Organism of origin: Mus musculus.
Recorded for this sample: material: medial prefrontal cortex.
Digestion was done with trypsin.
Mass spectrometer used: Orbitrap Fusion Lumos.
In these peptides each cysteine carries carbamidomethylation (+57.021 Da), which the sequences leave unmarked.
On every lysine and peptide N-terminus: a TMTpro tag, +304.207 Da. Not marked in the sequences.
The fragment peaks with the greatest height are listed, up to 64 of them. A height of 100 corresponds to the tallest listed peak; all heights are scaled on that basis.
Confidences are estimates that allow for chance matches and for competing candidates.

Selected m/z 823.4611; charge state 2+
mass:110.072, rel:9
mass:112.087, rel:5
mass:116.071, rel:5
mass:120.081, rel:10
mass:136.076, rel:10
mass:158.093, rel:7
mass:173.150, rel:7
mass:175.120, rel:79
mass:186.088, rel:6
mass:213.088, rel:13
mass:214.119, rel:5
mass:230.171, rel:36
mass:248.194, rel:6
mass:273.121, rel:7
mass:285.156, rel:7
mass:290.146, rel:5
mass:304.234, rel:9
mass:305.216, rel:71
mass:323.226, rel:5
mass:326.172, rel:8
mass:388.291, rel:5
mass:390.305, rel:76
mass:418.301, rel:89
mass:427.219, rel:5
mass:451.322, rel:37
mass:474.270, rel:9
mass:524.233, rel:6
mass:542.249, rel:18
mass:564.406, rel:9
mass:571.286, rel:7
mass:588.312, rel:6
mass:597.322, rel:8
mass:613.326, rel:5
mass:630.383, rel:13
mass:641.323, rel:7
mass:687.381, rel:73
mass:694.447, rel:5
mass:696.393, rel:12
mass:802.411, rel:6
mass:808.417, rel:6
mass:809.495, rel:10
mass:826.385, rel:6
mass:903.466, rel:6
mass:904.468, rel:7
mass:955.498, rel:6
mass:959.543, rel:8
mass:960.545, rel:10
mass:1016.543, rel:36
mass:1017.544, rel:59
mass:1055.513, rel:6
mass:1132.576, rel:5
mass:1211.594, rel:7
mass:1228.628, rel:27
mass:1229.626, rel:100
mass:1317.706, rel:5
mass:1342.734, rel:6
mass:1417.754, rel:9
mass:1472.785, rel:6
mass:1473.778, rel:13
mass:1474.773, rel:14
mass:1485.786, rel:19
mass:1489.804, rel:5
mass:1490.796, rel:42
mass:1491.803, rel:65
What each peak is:
- y1 +R, 175.120
- y2 +D, 290.146
- y4 +AI, 474.270
- y5 +N, 588.312
- y6 +V, 687.381
- y7 +D, 802.411
- y8 +T, 903.466
- y9 +L, 1016.543
- y11 +PD, 1228.628
- b1 +I, 418.301
- b3 +PD, 630.383
- b6 +LTD, 959.543
- y1-NH3, 158.093
- y2-NH3, 273.121
- y5-NH3, 571.286
- y11-NH3, 1211.594
- a1, 390.305
- int. VNA, 285.156
- int. PDL, 326.172
- int. PDLT, 427.219
- int. PDLTD, 542.249
- Imm-R-NH3, 112.087
- intact tag, 305.216
- y8 13C, 904.468
Putative peptide: IPDLTDVNAIDR
Match probability: 99%
Calculated monoisotopic mass: 1644.9007 Da
Intensity explained: 49%
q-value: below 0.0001
Residues the ladder does not order: P2-D3, A9-I10